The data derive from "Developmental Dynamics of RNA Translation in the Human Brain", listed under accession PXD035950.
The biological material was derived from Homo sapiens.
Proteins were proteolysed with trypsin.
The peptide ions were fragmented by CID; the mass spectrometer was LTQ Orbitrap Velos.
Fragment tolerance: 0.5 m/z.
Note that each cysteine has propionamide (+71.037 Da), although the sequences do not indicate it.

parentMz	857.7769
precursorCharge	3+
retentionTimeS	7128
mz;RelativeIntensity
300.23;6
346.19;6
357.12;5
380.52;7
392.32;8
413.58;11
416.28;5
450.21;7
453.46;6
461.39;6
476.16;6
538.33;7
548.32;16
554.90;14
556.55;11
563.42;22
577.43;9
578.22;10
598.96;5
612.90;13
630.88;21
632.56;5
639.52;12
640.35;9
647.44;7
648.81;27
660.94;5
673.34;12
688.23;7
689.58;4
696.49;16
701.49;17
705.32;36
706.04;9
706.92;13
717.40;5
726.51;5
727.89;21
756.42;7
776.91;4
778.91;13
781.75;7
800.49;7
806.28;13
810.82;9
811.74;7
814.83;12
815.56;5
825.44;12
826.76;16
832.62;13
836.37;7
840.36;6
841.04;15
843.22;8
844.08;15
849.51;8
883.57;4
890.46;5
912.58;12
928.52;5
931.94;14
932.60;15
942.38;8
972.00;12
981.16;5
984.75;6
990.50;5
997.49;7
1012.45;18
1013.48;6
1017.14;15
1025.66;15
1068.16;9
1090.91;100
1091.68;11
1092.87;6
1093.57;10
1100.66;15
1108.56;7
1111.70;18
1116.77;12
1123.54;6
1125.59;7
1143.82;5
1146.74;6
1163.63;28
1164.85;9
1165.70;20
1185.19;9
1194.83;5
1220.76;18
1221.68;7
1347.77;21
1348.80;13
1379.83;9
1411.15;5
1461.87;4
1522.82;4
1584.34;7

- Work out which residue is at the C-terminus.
  Leucine or isoleucine, L/I.

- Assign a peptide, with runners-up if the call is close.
  SVHPYEVAEVIALPVEQGNFPYL
Confidence: 99%

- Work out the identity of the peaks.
  - 392.32: y3
- 556.55: b10++
- 612.90: b11++
- 639.52: b12-H2O++
- 648.81: b12++
- 705.32: b13++
- 883.57: b8
- 931.94: b17++
- 1012.45: b9
- 1013.48: b9 M+1
- 1017.14: b19++
- 1090.91: b20++
- 1093.57: b10-H2O
- 1111.70: b10
- 1163.63: y10
- 1220.76: b22++
- 1347.77: y12
- 1348.80: y12 M+1

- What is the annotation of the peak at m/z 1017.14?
  Identity of m/z 1017.14: b19++ - the first 19 residues (SVHPYEVAEVIALPVEQGN), charge 2+.

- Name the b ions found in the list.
  b8, b9, b10, b11, b12, b13, b17, b19, b20 and b22.